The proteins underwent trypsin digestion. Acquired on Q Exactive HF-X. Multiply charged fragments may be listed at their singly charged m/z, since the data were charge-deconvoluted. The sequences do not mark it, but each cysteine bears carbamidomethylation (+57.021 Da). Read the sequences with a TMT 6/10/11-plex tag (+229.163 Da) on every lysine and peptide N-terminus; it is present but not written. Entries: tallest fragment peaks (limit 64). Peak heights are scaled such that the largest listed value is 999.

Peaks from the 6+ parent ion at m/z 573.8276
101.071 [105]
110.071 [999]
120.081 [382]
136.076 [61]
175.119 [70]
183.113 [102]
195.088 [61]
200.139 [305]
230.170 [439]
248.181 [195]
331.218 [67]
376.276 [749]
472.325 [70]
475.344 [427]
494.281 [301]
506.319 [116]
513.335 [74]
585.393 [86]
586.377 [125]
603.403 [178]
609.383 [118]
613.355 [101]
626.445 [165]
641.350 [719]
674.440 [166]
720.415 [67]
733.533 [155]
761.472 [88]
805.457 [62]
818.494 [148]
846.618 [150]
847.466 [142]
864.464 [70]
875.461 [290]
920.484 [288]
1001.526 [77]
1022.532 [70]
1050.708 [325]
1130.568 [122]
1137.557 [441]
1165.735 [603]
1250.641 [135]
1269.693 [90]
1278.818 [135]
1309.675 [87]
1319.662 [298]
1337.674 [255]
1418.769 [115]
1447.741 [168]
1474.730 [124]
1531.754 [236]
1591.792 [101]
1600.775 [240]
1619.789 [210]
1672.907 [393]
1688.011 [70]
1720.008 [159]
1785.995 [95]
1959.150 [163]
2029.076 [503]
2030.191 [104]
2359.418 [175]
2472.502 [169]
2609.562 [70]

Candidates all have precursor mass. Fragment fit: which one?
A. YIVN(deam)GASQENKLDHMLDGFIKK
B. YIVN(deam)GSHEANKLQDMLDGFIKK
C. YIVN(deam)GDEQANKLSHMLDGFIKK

Option B: YIVN(deam)GSHEANKLQDMLDGFIKK. The counts of b and y ions that match are 9 for A, 14 for B and 9 for C.

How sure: 0.98
Explained peaks: {"immonium Q": 101.07, "immonium H": 110.07, "immonium F": 120.08, "immonium Y": 136.08, "cleaved tag": 230.17, "y1": 376.28, "b2": 506.32, "NKL internal": 585.39, "b4": 720.42, "y2": 733.53, "y3": 846.62, "b6": 864.46, "b7": 1001.53, "y5": 1050.71, "b8": 1130.57, "y6": 1165.74, "y7": 1278.82, "b11": 1672.91, "b12": 1786.00, "b14": 2029.08}